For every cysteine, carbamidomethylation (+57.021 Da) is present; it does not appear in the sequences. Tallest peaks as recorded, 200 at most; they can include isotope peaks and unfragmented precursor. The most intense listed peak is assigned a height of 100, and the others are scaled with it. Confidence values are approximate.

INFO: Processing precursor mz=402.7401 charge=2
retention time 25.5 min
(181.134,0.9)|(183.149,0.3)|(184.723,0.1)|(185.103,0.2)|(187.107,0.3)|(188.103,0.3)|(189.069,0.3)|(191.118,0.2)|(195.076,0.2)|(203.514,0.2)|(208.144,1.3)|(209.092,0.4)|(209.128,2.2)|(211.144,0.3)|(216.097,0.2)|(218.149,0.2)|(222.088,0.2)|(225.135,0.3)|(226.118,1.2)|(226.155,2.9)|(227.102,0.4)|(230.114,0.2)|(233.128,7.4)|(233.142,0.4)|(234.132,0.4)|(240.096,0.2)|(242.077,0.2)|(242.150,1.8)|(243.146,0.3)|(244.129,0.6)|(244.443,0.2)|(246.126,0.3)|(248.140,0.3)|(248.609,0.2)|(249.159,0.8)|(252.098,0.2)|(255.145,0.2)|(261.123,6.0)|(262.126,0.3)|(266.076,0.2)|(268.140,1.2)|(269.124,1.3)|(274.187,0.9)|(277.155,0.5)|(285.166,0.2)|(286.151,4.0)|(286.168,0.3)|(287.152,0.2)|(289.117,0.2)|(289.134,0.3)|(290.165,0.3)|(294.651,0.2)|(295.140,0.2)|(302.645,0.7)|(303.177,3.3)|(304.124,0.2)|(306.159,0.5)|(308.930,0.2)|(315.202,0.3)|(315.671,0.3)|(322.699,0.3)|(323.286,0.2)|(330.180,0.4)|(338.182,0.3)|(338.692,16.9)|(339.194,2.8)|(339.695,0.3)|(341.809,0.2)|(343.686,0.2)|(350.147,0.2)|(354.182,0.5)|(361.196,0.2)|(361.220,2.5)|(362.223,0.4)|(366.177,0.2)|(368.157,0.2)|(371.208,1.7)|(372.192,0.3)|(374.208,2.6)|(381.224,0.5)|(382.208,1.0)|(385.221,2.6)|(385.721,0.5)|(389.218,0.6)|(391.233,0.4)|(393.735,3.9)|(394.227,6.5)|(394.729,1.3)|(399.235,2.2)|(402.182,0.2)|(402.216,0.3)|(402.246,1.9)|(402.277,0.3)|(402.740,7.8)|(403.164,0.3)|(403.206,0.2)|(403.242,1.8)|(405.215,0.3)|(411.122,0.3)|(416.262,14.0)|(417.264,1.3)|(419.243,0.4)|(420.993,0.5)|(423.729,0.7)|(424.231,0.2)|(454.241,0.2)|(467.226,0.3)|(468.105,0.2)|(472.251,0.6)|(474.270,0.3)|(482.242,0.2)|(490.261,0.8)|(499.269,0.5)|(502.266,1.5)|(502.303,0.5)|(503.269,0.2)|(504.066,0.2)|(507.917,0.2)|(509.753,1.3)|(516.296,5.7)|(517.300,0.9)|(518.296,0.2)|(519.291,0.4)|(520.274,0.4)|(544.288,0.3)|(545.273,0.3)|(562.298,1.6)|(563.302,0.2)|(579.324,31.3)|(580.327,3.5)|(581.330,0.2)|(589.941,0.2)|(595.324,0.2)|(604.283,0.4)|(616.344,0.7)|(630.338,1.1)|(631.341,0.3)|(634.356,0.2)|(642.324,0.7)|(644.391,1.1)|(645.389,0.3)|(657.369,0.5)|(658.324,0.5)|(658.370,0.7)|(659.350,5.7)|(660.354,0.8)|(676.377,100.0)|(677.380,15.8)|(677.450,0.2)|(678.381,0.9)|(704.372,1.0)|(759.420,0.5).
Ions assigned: 303.177 [y2 +QR], 416.262 [y3 +I], 634.356 [y5 +AF], 242.150 [b3 +GLA], 389.218 [b4 +F], 502.303 [b5 +I], 285.166 [y2-H2O], 286.151 [y2-NH3], 399.235 [y3-NH3], 371.208 [b4-H2O], 393.735 [p-H2O 2+], 394.227 [p-NH3 2+], 402.740 [p 2+], 287.152 [y2-NH3 isotope], 394.729 [p-NH3 2+ isotope], 403.242 [p 2+ isotope], 417.264 [y3 isotope]
Candidates: {"GLAFIQR": 0.80, "anything else": 0.20}

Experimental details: Sample from Thermochaetoides thermophila. Cleavage enzyme: trypsin. Precursors were fragmented using HCD; instrument: Orbitrap Fusion Lumos.